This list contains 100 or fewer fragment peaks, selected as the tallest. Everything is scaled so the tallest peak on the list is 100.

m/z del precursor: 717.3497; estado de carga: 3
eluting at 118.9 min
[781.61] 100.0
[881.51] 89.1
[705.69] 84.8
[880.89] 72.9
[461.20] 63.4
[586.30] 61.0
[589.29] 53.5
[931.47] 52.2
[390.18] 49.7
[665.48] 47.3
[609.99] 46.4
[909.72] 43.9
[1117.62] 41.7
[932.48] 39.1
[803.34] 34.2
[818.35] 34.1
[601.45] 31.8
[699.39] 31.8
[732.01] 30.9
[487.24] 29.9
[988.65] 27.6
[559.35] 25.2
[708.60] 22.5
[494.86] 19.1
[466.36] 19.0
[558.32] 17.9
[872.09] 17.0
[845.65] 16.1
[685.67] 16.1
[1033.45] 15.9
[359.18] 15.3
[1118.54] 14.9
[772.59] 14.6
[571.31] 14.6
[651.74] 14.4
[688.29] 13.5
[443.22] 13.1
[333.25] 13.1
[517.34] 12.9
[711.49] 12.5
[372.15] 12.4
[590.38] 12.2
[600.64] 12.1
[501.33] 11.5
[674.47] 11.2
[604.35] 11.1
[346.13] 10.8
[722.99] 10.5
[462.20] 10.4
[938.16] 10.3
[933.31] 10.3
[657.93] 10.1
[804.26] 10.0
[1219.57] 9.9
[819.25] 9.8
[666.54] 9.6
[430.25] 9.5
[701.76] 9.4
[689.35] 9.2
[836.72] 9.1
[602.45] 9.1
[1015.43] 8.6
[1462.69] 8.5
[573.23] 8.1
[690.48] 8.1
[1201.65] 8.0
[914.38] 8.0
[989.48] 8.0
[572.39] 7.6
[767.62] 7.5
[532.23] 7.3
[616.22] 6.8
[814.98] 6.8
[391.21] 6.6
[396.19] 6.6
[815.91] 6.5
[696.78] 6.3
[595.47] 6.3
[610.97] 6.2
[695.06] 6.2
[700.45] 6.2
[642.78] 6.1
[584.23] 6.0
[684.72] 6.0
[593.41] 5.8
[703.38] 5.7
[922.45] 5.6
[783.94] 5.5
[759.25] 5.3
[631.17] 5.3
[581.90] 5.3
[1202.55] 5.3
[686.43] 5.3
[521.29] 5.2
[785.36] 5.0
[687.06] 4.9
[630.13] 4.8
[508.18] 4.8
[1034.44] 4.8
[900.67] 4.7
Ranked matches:
* (tmt)-SAIDSDIGETEDVQAGGTR (99%)
Mods: a TMT 6/10/11-plex tag on the N-terminus | Calculated monoisotopic mass: 2149.0338 Da | Mass error: -3.0 ppm | Explained intensity: 59% | Species: Rattus norvegicus | Observed mass: 2149.027 Da
Peak identities: 333.25 -> y3; 390.18 -> y4; 461.20 -> y5; 589.29 -> y6; 688.29 -> y7; 803.34 -> y8; 1033.45 -> y10; 517.34 -> y10++; 581.90 -> y11++; 1219.57 -> y12; 501.33 -> b3; 616.22 -> b4; 703.38 -> b5; 818.35 -> b6; 931.47 -> b7; 494.86 -> b8++; 1117.62 -> b9; 559.35 -> b9++; 609.99 -> b10++; 674.47 -> b11++; 1462.69 -> b12; 732.01 -> b12++; 781.61 -> b13++; 845.65 -> b14++; 880.89 -> b15++; 909.72 -> b16++; 938.16 -> b17++; 988.65 -> b18++; 372.15 -> y4-H2O; 443.22 -> y5-H2O; 571.31 -> y6-H2O; 785.36 -> y8-H2O; 1015.43 -> y10-H2O; 508.18 -> y10-H2O++; 657.93 -> y13-H2O++; 665.48 -> b11-H2O++; 722.99 -> b12-H2O++; 772.59 -> b13-H2O++; 872.09 -> b15-H2O++; 711.49 -> p-H2O+++; 391.21 -> y4 M+1; 462.20 -> y5 M+1; 590.38 -> y6 M+1; 804.26 -> y8 M+1; 819.25 -> b6 M+1; 1034.44 -> y10 M+1; 1118.54 -> b9 M+1

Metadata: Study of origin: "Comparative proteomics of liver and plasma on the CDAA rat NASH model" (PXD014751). The sample derives from Rattus norvegicus. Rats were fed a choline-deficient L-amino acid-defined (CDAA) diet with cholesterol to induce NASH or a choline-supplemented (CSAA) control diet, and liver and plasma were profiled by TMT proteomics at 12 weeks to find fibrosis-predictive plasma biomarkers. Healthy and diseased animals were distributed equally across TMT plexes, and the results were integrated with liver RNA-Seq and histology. Digested with trypsin. Spectra were acquired by CID fragmentation; the instrument was Orbitrap Fusion Lumos. Expect fragment mass errors of up to 0.5 m/z.